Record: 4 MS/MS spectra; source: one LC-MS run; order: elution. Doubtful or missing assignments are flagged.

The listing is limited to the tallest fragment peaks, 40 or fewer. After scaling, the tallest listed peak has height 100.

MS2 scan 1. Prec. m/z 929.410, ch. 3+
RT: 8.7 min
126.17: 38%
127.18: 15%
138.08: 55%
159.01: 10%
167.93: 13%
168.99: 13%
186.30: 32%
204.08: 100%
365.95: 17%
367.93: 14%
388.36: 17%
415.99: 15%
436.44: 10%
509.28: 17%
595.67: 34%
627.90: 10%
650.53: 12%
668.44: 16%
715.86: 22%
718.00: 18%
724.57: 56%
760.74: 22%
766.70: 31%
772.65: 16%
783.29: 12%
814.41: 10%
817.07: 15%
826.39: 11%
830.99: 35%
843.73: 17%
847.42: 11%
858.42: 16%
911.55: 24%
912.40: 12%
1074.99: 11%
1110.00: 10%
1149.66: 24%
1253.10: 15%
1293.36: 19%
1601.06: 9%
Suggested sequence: DC(+57.02)TDTTHYC(+57.02)MFVKHLNLC(+57.02)SLDR, 0.60
Annotated peaks: [(415.99, "b(7)++"), (650.53, "y(5)+"), (766.70, "b(12)++ or b(18)+++"), (817.07, "y(13)++")]

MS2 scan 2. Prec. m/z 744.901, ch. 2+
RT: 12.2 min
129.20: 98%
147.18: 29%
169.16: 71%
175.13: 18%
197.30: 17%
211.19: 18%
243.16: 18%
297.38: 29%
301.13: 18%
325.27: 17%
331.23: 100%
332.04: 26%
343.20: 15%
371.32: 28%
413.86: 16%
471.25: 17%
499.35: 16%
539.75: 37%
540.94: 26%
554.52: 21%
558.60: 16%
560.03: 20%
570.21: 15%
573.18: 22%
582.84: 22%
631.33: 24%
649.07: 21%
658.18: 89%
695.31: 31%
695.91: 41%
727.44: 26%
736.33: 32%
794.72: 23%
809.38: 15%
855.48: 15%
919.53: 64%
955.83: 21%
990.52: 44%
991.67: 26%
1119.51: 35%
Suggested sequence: EKIQAIIDSC(+57.02)RR, 0.85
Formula: C61H109N21O20S
Matched intensity: 39%
Backbone bonds with an ion: 5 of 11
Source protein: Nucleolar protein 4 (NOL4, O94818)
Annotated peaks: [(175.13, "y(1)+"), (331.23, "y(2)+"), (343.20, "a(3)+"), (371.32, "b(3)+"), (471.25, "a(4)+"), (499.35, "b(4)+"), (560.03, "y(9)++"), (570.21, "b(5)+"), (658.18, "b(11)++"), (736.33, "precursor-H2O++"), (919.53, "y(7)+"), (990.52, "y(8)+"), (991.67, "y(8)+ M+1")]

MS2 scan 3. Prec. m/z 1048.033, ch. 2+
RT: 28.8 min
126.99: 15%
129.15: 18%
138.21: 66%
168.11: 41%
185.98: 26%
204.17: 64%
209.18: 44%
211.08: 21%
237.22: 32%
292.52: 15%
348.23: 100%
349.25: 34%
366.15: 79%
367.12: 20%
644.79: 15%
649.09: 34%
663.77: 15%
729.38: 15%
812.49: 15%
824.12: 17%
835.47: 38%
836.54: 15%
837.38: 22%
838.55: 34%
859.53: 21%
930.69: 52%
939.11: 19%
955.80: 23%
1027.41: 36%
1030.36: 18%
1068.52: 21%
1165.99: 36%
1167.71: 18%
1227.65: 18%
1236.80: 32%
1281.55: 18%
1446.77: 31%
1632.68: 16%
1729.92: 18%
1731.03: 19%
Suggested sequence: HVEPGEPLAPSPQEPQAVGR, 0.90
Formula: C91H143N27O30
Matched intensity: 51%
Backbone bonds with an ion: 7 of 19
Source protein: Cell growth regulator with EF hand domain protein 1 (CGREF1, Q99674)
Annotated peaks: [(209.18, "a(2)+"), (237.22, "b(2)+"), (348.23, "b(3)-H2O+"), (366.15, "b(3)+"), (367.12, "b(3)+ M+1"), (649.09, "b(6)+"), (729.38, "b(7)-NH3+"), (859.53, "b(8)+"), (930.69, "b(9)+"), (1027.41, "b(10)+"), (1068.52, "y(10)+"), (1165.99, "y(11)+"), (1236.80, "y(12)+"), (1446.77, "y(14)+"), (1632.68, "y(16)+"), (1729.92, "y(17)+"), (1731.03, "y(17)+ M+1")]

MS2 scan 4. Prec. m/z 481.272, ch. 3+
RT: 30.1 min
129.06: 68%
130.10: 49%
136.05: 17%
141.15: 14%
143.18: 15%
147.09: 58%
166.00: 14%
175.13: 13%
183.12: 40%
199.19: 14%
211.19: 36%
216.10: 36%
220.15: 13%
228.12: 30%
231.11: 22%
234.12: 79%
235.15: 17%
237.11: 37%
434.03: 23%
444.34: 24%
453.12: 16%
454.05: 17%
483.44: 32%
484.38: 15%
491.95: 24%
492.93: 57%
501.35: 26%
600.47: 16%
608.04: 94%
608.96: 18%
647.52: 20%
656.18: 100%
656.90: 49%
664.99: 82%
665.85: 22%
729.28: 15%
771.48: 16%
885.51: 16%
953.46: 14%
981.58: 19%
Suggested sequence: LNTEIRDVGPLSK, 0.99
Formula: C62H108N18O21
Matched intensity: 44%
Backbone bonds with an ion: 8 of 12
Source protein: Ephrin type-A receptor 4 (EPHA4, P54764)
Annotated peaks: [(129.06, "y(1)-H2O+"), (147.09, "y(1)+"), (216.10, "y(2)-H2O+"), (228.12, "b(2)+"), (234.12, "y(2)+"), (444.34, "y(4)+"), (492.93, "y(9)++"), (501.35, "y(5)+"), (600.47, "y(6)+"), (608.04, "y(11)++"), (664.99, "y(12)++")]

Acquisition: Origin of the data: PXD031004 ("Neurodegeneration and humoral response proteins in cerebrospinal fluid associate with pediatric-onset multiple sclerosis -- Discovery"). Species of origin: Homo sapiens. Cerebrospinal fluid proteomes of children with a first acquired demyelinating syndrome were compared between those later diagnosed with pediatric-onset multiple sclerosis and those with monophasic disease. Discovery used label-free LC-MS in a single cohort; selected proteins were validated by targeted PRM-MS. Conditions of this sample: material: cerebrospinal fluid; time: first demyelinating attack. Protease used: trypsin. Source instrument: Orbitrap Fusion. The fragment scans are low resolution (about ±0.5 m/z).